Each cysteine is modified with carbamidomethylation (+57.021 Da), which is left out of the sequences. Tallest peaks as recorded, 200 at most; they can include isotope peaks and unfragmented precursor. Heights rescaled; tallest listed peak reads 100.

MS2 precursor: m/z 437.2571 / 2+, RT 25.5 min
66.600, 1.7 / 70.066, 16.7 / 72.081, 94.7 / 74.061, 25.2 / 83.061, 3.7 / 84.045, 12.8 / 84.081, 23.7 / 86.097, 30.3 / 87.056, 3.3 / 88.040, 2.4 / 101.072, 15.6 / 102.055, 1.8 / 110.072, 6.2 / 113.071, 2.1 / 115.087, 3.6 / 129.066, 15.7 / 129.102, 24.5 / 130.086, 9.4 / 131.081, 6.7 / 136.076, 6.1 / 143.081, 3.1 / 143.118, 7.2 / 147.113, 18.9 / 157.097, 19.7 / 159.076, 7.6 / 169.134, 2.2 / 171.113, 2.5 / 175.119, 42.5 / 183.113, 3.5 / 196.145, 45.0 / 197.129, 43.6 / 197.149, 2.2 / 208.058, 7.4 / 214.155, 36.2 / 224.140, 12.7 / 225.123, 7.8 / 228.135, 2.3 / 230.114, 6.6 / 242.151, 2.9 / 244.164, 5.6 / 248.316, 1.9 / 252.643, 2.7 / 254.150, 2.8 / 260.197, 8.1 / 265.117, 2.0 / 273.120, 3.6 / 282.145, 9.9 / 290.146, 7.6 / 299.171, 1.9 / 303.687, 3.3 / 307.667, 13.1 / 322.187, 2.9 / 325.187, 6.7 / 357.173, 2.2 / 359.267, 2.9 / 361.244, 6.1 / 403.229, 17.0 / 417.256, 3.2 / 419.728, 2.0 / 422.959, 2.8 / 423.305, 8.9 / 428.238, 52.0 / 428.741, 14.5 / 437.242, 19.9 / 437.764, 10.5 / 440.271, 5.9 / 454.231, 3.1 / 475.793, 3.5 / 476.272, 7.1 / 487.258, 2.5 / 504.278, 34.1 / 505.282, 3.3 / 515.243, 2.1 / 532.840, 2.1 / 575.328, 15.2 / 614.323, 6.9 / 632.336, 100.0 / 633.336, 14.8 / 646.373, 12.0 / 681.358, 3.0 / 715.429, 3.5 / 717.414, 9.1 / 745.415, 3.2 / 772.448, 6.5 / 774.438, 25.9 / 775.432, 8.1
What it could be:
1. VGAAVDTLK (confidence 0.90)
2. TGNEIVIK (confidence 0.05)
Another sequence also explains some of the peaks.
Modified residues: none; Elemental formula: C38H68N10O13; Error: +3.3 ppm; Explained intensity: 30%; Cleavages seen: 8 of 8; Observed mass: 872.500 Da; Stretches of unproven order: none
Interpreted peaks, taking the likeliest candidate: 72.081 = immonium V; 74.061 = immonium T; 84.081 = immonium K-NH3; 86.097 = immonium L/I; 88.040 = immonium D; 129.102 = a2; 130.086 = y1-NH3; 147.113 = y1; 157.097 = b2; 228.135 = b3; 242.151 = int AAV; 260.197 = y2; 299.171 = b4; 361.244 = y3; 476.272 = y4; 646.373 = y6; 717.414 = y7; 774.438 = y8

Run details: The sample was taken from Burkholderia sp. H5.7(2011). Sample details: strain: SRS-46; genome: SAMN08567954; material: cells; treatment: untreated (no uranium); dose: 0 µM uranium; time: 1 day; medium: 4 M medium with 0.04% yeast extract. Cleaved with trypsin. The peptides were measured on Q Exactive.